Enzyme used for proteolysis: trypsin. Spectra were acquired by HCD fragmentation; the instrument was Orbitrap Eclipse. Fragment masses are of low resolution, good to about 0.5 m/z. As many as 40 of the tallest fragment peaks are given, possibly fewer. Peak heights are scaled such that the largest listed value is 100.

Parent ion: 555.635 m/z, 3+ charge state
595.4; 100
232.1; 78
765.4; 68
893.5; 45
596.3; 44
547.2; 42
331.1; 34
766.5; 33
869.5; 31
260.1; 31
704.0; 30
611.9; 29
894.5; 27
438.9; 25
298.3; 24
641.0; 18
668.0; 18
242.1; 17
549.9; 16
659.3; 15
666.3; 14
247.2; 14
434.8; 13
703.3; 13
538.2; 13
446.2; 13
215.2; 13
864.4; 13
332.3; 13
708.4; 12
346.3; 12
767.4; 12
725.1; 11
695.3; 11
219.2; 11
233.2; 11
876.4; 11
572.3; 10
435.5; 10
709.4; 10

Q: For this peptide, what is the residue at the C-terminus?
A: R = arginine.

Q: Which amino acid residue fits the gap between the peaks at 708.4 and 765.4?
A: Taking the difference yields 57.0, in agreement with glycine (G), residue mass 57.0.

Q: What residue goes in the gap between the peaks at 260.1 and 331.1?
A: Observed difference: 71.0. Matching residue: alanine (A). Residue mass: 71.0.

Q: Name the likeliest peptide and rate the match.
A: C(cam)VALGASIQGLPSHVR
Conf.: 0.99

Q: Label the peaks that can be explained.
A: 232.1 (a2), 242.1 (b2-18), 260.1 (b2), 298.3 (y5^2+), 331.1 (b3), 547.2 (y10^2+), 549.9 (prec-18^3+), 572.3 (b6), 595.4 (y5), 596.3 (y5 isotope), 659.3 (b7), 668.0 (y13^2+), 703.3 (y14^2+), 708.4 (y6), 765.4 (y7), 766.5 (y7 isotope), 876.4 (y8-17), 893.5 (y8), 894.5 (y8 isotope)